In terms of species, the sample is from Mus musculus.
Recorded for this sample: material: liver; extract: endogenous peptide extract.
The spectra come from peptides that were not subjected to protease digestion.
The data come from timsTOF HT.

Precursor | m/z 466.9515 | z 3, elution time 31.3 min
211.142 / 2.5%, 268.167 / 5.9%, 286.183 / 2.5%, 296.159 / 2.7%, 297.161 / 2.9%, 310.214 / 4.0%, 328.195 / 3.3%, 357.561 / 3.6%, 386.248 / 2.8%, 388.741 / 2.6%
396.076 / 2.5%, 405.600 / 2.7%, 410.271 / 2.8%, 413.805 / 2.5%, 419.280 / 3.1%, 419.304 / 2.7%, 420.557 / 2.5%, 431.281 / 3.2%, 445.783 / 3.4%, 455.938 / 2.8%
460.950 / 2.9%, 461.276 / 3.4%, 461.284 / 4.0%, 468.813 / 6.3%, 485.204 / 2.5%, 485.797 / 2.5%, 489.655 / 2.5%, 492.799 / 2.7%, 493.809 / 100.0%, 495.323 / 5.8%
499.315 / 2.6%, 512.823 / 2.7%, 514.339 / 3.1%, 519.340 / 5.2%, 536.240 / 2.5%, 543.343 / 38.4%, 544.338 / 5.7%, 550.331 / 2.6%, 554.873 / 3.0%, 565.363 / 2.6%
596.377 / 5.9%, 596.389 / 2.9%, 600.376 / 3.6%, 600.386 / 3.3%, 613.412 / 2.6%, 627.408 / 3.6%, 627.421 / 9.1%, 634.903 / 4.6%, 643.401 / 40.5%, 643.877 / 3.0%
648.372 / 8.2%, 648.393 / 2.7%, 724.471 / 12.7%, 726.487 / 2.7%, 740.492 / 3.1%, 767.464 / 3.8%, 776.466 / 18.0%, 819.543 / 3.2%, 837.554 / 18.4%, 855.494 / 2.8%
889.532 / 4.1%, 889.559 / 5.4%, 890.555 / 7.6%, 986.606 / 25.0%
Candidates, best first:
- [Acetyl]-ASLVPLKEKKLM [99%]
Modified residues: acetylation on the N-terminus; Formula: C64H115N15O17S; Calculated mass: 1397.8316 Da; Error: +0.8 ppm; Bonds covered: 7 of 11; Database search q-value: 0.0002; Protein match: ATP synthase F(0) complex subunit f, mitochondrial (Atp5mf, P56135); Taxon: Mus musculus; Order not fixed by the main ion series: S2-L3, K9-M12
Ions assigned: 296.159: b3-H2O | 310.214: LVP internal | 388.741: y6^2 | 460.950: precursor-H2O^3 | 461.276: precursor-NH3^3 | 461.284: precursor-H2O^3 M+1 | 493.809: y8^2 | 514.339: KEKK internal | 519.340: y4 | 543.343: y9^2 | 596.377: PLKEK internal | 643.401: y11^2 | 648.372: y5 | 724.471: PLKEKK internal | 776.466: y6 | 889.559: y7 | 986.606: y8